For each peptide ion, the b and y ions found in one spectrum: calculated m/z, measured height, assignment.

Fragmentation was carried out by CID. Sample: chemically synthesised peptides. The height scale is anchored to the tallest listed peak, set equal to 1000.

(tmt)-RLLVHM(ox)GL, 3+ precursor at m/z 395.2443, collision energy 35
BEGIN PEAKS
mass = 132.102 | intensity = 20 | ion = y1
mass = 189.123 | intensity = 50 | ion = y2
mass = 336.159 | intensity = 260 | ion = y3
mass = 356.258 | intensity = 50 | ion = b4++
mass = 424.787 | intensity = 1000 | ion = b5++
mass = 498.305 | intensity = 210 | ion = b6++
mass = 499.355 | intensity = 30 | ion = b2
mass = 526.815 | intensity = 180 | ion = b7++
mass = 711.508 | intensity = 20 | ion = b4
END PEAKS

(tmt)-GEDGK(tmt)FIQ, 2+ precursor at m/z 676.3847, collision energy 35
BEGIN PEAKS
mass = 287.192 | intensity = 30 | ion = b1
mass = 416.234 | intensity = 110 | ion = b2
mass = 473.274 | intensity = 180 | ion = b5++
mass = 531.261 | intensity = 1000 | ion = b3
mass = 533.293 | intensity = 160 | ion = y7++
mass = 546.808 | intensity = 440 | ion = b6++
mass = 588.283 | intensity = 40 | ion = b4
mass = 603.350 | intensity = 770 | ion = b7++
mass = 764.487 | intensity = 10 | ion = y4
mass = 821.508 | intensity = 810 | ion = y5
mass = 936.535 | intensity = 110 | ion = y6
mass = 945.541 | intensity = 20 | ion = b5
mass = 1065.578 | intensity = 20 | ion = y7
mass = 1092.609 | intensity = 20 | ion = b6
mass = 1205.693 | intensity = 20 | ion = b7
END PEAKS

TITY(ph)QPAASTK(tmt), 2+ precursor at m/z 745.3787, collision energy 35
BEGIN PEAKS
mass = 316.187 | intensity = 20 | ion = b3
mass = 376.276 | intensity = 140 | ion = y1
mass = 402.245 | intensity = 20 | ion = y6++
mass = 466.274 | intensity = 30 | ion = y7++
mass = 477.323 | intensity = 140 | ion = y2
mass = 559.216 | intensity = 70 | ion = b4
mass = 564.355 | intensity = 320 | ion = y3
mass = 587.789 | intensity = 30 | ion = y8++
mass = 635.393 | intensity = 170 | ion = y4
mass = 638.313 | intensity = 360 | ion = y9++
mass = 687.275 | intensity = 450 | ion = b5
mass = 694.855 | intensity = 40 | ion = y10++
mass = 706.430 | intensity = 260 | ion = y5
mass = 784.328 | intensity = 20 | ion = b6
mass = 803.482 | intensity = 1000 | ion = y6
mass = 855.365 | intensity = 50 | ion = b7
mass = 926.402 | intensity = 120 | ion = b8
mass = 931.541 | intensity = 170 | ion = y7
mass = 1013.434 | intensity = 30 | ion = b9
mass = 1114.482 | intensity = 20 | ion = b10
mass = 1174.571 | intensity = 40 | ion = y8
mass = 1275.618 | intensity = 30 | ion = y9
END PEAKS

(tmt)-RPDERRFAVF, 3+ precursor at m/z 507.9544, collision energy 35
BEGIN PEAKS
mass = 166.086 | intensity = 20 | ion = y1
mass = 299.679 | intensity = 170 | ion = b3++
mass = 364.200 | intensity = 20 | ion = b4++
mass = 386.271 | intensity = 30 | ion = b1
mass = 398.235 | intensity = 100 | ion = y6++
mass = 442.251 | intensity = 20 | ion = b5++
mass = 462.756 | intensity = 1000 | ion = y7++
mass = 483.260 | intensity = 10 | ion = y4
mass = 568.796 | intensity = 20 | ion = y9++
mass = 598.351 | intensity = 360 | ion = b3
mass = 629.354 | intensity = 10 | ion = b8++
mass = 639.361 | intensity = 10 | ion = y5
mass = 678.889 | intensity = 30 | ion = b9++
mass = 727.394 | intensity = 10 | ion = b4
mass = 795.462 | intensity = 10 | ion = y6
mass = 924.505 | intensity = 20 | ion = y7
END PEAKS

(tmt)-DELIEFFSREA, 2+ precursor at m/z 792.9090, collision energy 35
BEGIN PEAKS
mass = 345.197 | intensity = 410 | ion = b1
mass = 375.199 | intensity = 40 | ion = y3
mass = 462.231 | intensity = 70 | ion = y4
mass = 474.240 | intensity = 420 | ion = b2
mass = 556.293 | intensity = 20 | ion = y9++
mass = 587.324 | intensity = 450 | ion = b3
mass = 609.299 | intensity = 110 | ion = y5
mass = 620.814 | intensity = 30 | ion = y10++
mass = 683.864 | intensity = 720 | ion = b9++
mass = 700.408 | intensity = 500 | ion = b4
mass = 748.385 | intensity = 600 | ion = b10++
mass = 756.367 | intensity = 880 | ion = y6
mass = 829.450 | intensity = 1000 | ion = b5
mass = 885.410 | intensity = 350 | ion = y7
mass = 976.519 | intensity = 530 | ion = b6
mass = 998.494 | intensity = 290 | ion = y8
mass = 1111.578 | intensity = 430 | ion = y9
mass = 1123.587 | intensity = 280 | ion = b7
mass = 1210.619 | intensity = 60 | ion = b8
mass = 1240.621 | intensity = 640 | ion = y10
mass = 1366.720 | intensity = 10 | ion = b9
END PEAKS

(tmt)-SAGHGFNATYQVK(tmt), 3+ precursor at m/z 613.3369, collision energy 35
BEGIN PEAKS
mass = 291.664 | intensity = 42 | ion = b4++
mass = 317.202 | intensity = 42 | ion = b1
mass = 320.174 | intensity = 97 | ion = b5++
mass = 376.276 | intensity = 736 | ion = y1
mass = 383.737 | intensity = 14 | ion = y4++
mass = 388.239 | intensity = 28 | ion = b2
mass = 393.708 | intensity = 111 | ion = b6++
mass = 445.261 | intensity = 42 | ion = b3
mass = 450.730 | intensity = 431 | ion = b7++
mass = 475.344 | intensity = 1000 | ion = y2
mass = 486.248 | intensity = 764 | ion = b8++
mass = 526.801 | intensity = 208 | ion = y7++
mass = 536.772 | intensity = 444 | ion = b9++
mass = 582.320 | intensity = 431 | ion = b4
mass = 600.335 | intensity = 69 | ion = y8++
mass = 603.403 | intensity = 778 | ion = y3
mass = 618.304 | intensity = 97 | ion = b10++
mass = 639.341 | intensity = 125 | ion = b5
mass = 682.333 | intensity = 833 | ion = b11++
mass = 697.375 | intensity = 28 | ion = y10++
mass = 725.886 | intensity = 42 | ion = y11++
mass = 731.867 | intensity = 667 | ion = b12++
mass = 761.404 | intensity = 56 | ion = y12++
mass = 766.466 | intensity = 486 | ion = y4
mass = 786.410 | intensity = 69 | ion = b6
mass = 867.514 | intensity = 236 | ion = y5
mass = 900.453 | intensity = 28 | ion = b7
mass = 938.551 | intensity = 56 | ion = y6
mass = 971.490 | intensity = 28 | ion = b8
mass = 1052.594 | intensity = 28 | ion = y7
mass = 1072.537 | intensity = 28 | ion = b9
mass = 1235.601 | intensity = 14 | ion = b10
END PEAKS

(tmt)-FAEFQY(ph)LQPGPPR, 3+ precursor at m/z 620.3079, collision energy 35
BEGIN PEAKS
mass = 262.153 | intensity = 157 | ion = y5++
mass = 272.172 | intensity = 12 | ion = y2
mass = 326.182 | intensity = 24 | ion = y6++
mass = 369.224 | intensity = 108 | ion = y3
mass = 377.239 | intensity = 108 | ion = b1
mass = 382.724 | intensity = 24 | ion = y7++
mass = 426.246 | intensity = 108 | ion = y4
mass = 448.276 | intensity = 48 | ion = b2
mass = 504.239 | intensity = 48 | ion = y8++
mass = 523.299 | intensity = 1000 | ion = y5
mass = 568.268 | intensity = 96 | ion = y9++
mass = 577.318 | intensity = 205 | ion = b3
mass = 641.803 | intensity = 36 | ion = y10++
mass = 651.357 | intensity = 145 | ion = y6
mass = 706.324 | intensity = 24 | ion = y11++
mass = 724.387 | intensity = 72 | ion = b4
mass = 741.842 | intensity = 24 | ion = y12++
mass = 764.441 | intensity = 72 | ion = y7
mass = 852.445 | intensity = 217 | ion = b5
mass = 1007.471 | intensity = 36 | ion = y8
mass = 1095.475 | intensity = 229 | ion = b6
mass = 1208.559 | intensity = 24 | ion = b7
mass = 1336.618 | intensity = 60 | ion = b8
END PEAKS

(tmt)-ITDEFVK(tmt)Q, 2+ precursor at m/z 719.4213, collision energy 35
BEGIN PEAKS
mass = 343.254 | intensity = 120 | ion = b1
mass = 375.739 | intensity = 200 | ion = y4++
mass = 444.302 | intensity = 50 | ion = b2
mass = 504.334 | intensity = 150 | ion = y2
mass = 548.298 | intensity = 10 | ion = y7++
mass = 559.329 | intensity = 520 | ion = b3
mass = 603.403 | intensity = 90 | ion = y3
mass = 646.387 | intensity = 720 | ion = b7++
mass = 688.371 | intensity = 1000 | ion = b4
mass = 750.471 | intensity = 130 | ion = y4
mass = 835.440 | intensity = 120 | ion = b5
mass = 879.514 | intensity = 380 | ion = y5
mass = 934.508 | intensity = 130 | ion = b6
mass = 994.541 | intensity = 90 | ion = y6
mass = 1095.588 | intensity = 260 | ion = y7
END PEAKS

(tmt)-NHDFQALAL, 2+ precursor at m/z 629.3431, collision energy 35
BEGIN PEAKS
mass = 436.217 | intensity = 180 | ion = b5++
mass = 457.740 | intensity = 20 | ion = y8++
mass = 471.735 | intensity = 1000 | ion = b6++
mass = 481.272 | intensity = 10 | ion = b2
mass = 528.277 | intensity = 500 | ion = b7++
mass = 563.796 | intensity = 530 | ion = b8++
mass = 596.299 | intensity = 110 | ion = b3
mass = 743.367 | intensity = 30 | ion = b4
mass = 871.426 | intensity = 30 | ion = b5
mass = 942.463 | intensity = 40 | ion = b6
END PEAKS

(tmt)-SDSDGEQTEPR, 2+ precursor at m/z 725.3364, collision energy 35
BEGIN PEAKS
mass = 272.172 | intensity = 490 | ion = y2
mass = 317.202 | intensity = 50 | ion = b1
mass = 401.214 | intensity = 20 | ion = y3
mass = 432.229 | intensity = 420 | ion = b2
mass = 502.262 | intensity = 30 | ion = y4
mass = 519.261 | intensity = 40 | ion = b3
mass = 630.321 | intensity = 230 | ion = y5
mass = 634.288 | intensity = 970 | ion = b4
mass = 691.310 | intensity = 40 | ion = b5
mass = 759.363 | intensity = 10 | ion = y6
mass = 816.385 | intensity = 1000 | ion = y7
mass = 820.352 | intensity = 300 | ion = b6
mass = 931.412 | intensity = 50 | ion = y8
mass = 948.411 | intensity = 90 | ion = b7
mass = 1018.444 | intensity = 470 | ion = y9
mass = 1049.458 | intensity = 80 | ion = b8
mass = 1133.471 | intensity = 70 | ion = y10
mass = 1178.501 | intensity = 970 | ion = b9
mass = 1275.554 | intensity = 40 | ion = b10
END PEAKS

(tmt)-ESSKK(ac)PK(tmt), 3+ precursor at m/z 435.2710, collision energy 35
BEGIN PEAKS
mass = 237.168 | intensity = 180 | ion = y2++
mass = 322.221 | intensity = 170 | ion = y3++
mass = 331.190 | intensity = 20 | ion = b4++
mass = 359.213 | intensity = 30 | ion = b1
mass = 376.276 | intensity = 150 | ion = y1
mass = 386.268 | intensity = 100 | ion = y4++
mass = 416.242 | intensity = 370 | ion = b5++
mass = 429.784 | intensity = 20 | ion = y5++
mass = 464.769 | intensity = 20 | ion = b6++
mass = 473.328 | intensity = 1000 | ion = y2
mass = 643.434 | intensity = 110 | ion = y3
mass = 661.372 | intensity = 120 | ion = b4
END PEAKS

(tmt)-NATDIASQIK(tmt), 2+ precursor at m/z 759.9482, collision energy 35
BEGIN PEAKS
mass = 344.213 | intensity = 140 | ion = b1
mass = 376.276 | intensity = 450 | ion = y1
mass = 388.247 | intensity = 20 | ion = y5++
mass = 415.250 | intensity = 110 | ion = b2
mass = 489.360 | intensity = 170 | ion = y2
mass = 502.303 | intensity = 20 | ion = y7++
mass = 516.298 | intensity = 90 | ion = b3
mass = 552.827 | intensity = 10 | ion = y8++
mass = 588.345 | intensity = 20 | ion = y9++
mass = 617.418 | intensity = 100 | ion = y3
mass = 631.325 | intensity = 1000 | ion = b4
mass = 704.450 | intensity = 250 | ion = y4
mass = 744.409 | intensity = 200 | ion = b5
mass = 775.488 | intensity = 240 | ion = y5
mass = 815.446 | intensity = 180 | ion = b6
mass = 888.572 | intensity = 640 | ion = y6
mass = 902.478 | intensity = 100 | ion = b7
mass = 1003.599 | intensity = 120 | ion = y7
mass = 1030.537 | intensity = 130 | ion = b8
mass = 1104.646 | intensity = 140 | ion = y8
mass = 1143.621 | intensity = 200 | ion = b9
mass = 1175.683 | intensity = 120 | ion = y9
END PEAKS